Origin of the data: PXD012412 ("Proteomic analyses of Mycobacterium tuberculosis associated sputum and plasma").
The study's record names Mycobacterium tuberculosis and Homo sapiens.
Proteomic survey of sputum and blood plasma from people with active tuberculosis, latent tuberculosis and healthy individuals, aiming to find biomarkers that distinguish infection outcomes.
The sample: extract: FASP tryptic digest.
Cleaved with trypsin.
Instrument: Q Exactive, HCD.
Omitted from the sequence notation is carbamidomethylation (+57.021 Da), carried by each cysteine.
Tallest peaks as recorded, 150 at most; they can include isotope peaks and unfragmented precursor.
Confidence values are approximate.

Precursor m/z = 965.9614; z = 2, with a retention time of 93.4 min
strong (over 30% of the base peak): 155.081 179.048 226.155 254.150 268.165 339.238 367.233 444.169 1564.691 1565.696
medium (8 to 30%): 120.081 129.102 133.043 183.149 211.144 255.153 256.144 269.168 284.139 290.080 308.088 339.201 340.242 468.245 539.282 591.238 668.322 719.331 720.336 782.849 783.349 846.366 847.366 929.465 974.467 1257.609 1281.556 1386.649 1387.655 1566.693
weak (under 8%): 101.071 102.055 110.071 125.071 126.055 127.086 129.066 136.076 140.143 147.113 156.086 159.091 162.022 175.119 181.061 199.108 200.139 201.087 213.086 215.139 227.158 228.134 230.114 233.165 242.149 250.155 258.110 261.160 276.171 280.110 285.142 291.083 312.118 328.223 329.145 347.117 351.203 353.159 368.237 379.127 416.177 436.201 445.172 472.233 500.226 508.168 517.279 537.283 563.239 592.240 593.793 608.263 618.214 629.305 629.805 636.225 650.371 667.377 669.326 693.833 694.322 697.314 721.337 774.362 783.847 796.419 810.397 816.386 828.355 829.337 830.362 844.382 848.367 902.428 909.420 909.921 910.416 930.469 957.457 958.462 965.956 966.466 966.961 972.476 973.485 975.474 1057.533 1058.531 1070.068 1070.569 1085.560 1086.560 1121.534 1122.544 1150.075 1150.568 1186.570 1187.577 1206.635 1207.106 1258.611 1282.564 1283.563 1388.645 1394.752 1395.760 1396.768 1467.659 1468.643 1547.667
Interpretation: IPGVPWCFKPLQEAEC
Est. probability: 99%
Could also be: none
Modified residues: only the fixed ones | Calculated mass: 1929.9117 Da | Error: -1.8 ppm | Explained intensity: 69% | Bond coverage: 13 of 15 | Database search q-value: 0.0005 | Neutral mass: 1929.908 Da | Termini: one end was not made by the enzyme | Residues the ladder does not order: P5-W6, P10-L11
Assignments:
* 101.071 = imm. Q
* 102.055 = imm. E
* 120.081 = imm. F
* 133.043 = imm. C(cam)
* 159.091 = imm. W
* 179.048 = y1
* 183.149 = a2
* 211.144 = b2
* 250.155 = b3-H2O
* 254.150 = internal PGV
* 255.153 = internal PGV isotope
* 268.165 = b3
* 269.168 = b3 isotope
* 290.080 = y2-H2O
* 291.083 = y2-H2O isotope
* 308.088 = y2
* 329.145 = internal QEA
* 339.201 = internal PLQ
* 339.238 = a4
* 340.242 = a4 isotope
* 351.203 = internal PGVP
* 367.233 = b4
* 368.237 = b4 isotope
* 379.127 = y3
* 436.201 = internal CFK
* 444.169 = internal PWC
* 445.172 = internal PWC isotope
* 468.245 = internal PLQE
* 508.168 = y4
* 537.283 = internal PGVPW
* 539.282 = internal PLQEA
* 591.238 = internal PWCF
* 592.240 = internal PWCF isotope
* 618.214 = y5-H2O
* 636.225 = y5
* 650.371 = b6
* 668.322 = internal PLQEAE
* 669.326 = internal PLQEAE isotope
* 697.314 = internal PGVPWC
* 719.331 = internal PWCFK
* 720.336 = internal PWCFK isotope
* 721.337 = internal PWCFK 2nd isotope
* 782.849 = y12++
* 783.349 = y12++ isotope
* 783.847 = y12++ 2nd isotope
* 810.397 = b7
* 816.386 = internal PWCFKP
* 828.355 = y7-H2O
* 829.337 = y7-NH3
* 846.366 = y7
* 847.366 = y7 isotope
* 848.367 = y7 2nd isotope
* 909.420 = y15++
* 909.921 = y15++ isotope
* 910.416 = y15++ 2nd isotope
* 929.465 = a8
* 930.469 = a8 isotope
* 957.457 = b8
* 958.462 = b8 isotope
* 965.956 = precursor++
* 966.466 = precursor++ isotope
* 966.961 = precursor++ 2nd isotope
* 974.467 = y8
* 975.474 = y8 isotope
* 1085.560 = b9
* 1086.560 = b9 isotope
* 1121.534 = y9
* 1122.544 = y9 isotope
* 1281.556 = y10
* 1282.564 = y10 isotope
* 1283.563 = y10 2nd isotope
* 1547.667 = y12-NH3
* 1564.691 = y12
* 1565.696 = y12 isotope
* 1566.693 = y12 2nd isotope